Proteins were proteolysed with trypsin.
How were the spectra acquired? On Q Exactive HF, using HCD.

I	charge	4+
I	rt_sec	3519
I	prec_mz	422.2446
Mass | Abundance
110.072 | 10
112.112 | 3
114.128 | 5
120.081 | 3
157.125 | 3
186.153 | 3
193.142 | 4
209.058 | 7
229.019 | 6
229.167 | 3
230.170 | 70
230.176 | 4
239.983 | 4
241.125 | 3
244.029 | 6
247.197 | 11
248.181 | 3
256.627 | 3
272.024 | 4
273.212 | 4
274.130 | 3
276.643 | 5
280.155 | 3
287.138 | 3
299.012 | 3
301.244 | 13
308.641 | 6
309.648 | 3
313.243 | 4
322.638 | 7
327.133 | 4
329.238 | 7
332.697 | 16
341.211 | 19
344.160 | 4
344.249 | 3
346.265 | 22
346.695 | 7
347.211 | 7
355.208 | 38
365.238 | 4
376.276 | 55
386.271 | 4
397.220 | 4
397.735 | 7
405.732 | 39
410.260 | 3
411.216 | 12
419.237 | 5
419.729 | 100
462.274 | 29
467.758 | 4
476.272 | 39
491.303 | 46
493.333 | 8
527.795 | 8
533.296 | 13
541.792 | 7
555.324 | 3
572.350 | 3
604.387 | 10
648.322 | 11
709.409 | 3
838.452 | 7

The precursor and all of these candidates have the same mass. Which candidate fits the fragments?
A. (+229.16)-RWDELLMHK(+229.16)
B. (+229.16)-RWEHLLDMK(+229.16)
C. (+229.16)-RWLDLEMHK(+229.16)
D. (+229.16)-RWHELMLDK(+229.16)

D, sequence (+229.16)-RWHELMLDK(+229.16). Matched b and y ions stand at 3 for A, 7 for B, 3 for C and 12 for D.

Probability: 99%
Fragment annotation:
376.276: y1
491.303: y2
604.387: y3
386.271: b1
572.350: b2
709.409: b3
355.208: b3(2+)
838.452: b4
419.729: b4(2+)
280.155: b4(3+)
476.272: b5(2+)
541.792: b6(2+)
555.324: b2-NH3
346.695: b3-NH3(2+)
411.216: b4-NH3(2+)
467.758: b5-NH3(2+)
110.072: H immonium
230.170: intact tag